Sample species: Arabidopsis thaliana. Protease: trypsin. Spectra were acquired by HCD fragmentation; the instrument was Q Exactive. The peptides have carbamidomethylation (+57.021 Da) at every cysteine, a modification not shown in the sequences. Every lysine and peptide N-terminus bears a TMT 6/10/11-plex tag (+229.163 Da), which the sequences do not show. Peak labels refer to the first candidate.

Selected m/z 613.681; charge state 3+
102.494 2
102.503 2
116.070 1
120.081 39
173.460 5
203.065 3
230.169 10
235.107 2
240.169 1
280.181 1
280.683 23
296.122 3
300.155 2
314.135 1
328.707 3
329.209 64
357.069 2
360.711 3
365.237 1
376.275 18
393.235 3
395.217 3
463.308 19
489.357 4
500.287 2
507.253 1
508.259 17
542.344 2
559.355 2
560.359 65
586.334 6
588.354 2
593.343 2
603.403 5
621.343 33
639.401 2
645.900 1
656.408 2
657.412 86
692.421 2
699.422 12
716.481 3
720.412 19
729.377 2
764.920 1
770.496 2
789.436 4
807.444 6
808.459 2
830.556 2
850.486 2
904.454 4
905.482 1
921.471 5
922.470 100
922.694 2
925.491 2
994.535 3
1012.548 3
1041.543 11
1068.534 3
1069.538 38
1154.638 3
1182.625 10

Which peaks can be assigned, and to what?
120.081  immonium F
203.065  int SD
230.169  intact tag
280.683  y_3++
329.209  y_4++
365.237  a_1
376.275  y_1
393.235  b_1
463.308  y_2
508.259  b_2
542.344  y_3-H2O
560.359  y_3
593.343  a_3
621.343  b_3
639.401  y_4-H2O
657.412  y_4
692.421  a_4
720.412  b_4
770.496  y_5
789.436  b_5-H2O
807.444  b_5
904.454  b_6-H2O
922.470  b_6
1041.543  a_7
1069.538  b_7
1182.625  b_8

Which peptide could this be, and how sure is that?
YDLVSDFLPPSK
Probability correct: 0.99

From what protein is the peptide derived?
Phytyl ester synthase 1, chloroplastic (PES1, Q9ZVN2), residues 392 to 403.

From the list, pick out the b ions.
b1, b2, b3, b4, b5, b6, b7 and b8.

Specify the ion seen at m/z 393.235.
m/z 393.235: b_1, the first residue (Y), charge 1+.